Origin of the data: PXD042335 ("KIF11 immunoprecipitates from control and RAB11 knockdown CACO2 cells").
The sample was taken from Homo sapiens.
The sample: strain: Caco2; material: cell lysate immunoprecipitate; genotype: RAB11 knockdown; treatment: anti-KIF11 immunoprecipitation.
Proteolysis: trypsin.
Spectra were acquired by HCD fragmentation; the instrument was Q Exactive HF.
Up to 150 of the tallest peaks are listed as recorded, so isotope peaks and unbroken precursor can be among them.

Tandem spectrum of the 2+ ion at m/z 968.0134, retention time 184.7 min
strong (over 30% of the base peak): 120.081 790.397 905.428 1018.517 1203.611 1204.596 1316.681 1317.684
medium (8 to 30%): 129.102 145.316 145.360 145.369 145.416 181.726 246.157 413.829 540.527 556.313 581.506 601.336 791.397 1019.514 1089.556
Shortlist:
1. LTFSGLLNALDGVASTEAR, probability 90%
PTMs: none
Chemical formula: C84H139N23O29
Monoisotopic mass: 1934.0109 Da
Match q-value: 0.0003
Fragment annotation:
120.081	imm F
246.157	y2
601.336	b6-H2O
790.397	y8
791.397	y8 13C
905.428	y9
1018.517	y10
1019.514	y10 13C
1089.556	y11
1203.611	y12
1316.681	y13
1317.684	y13 13C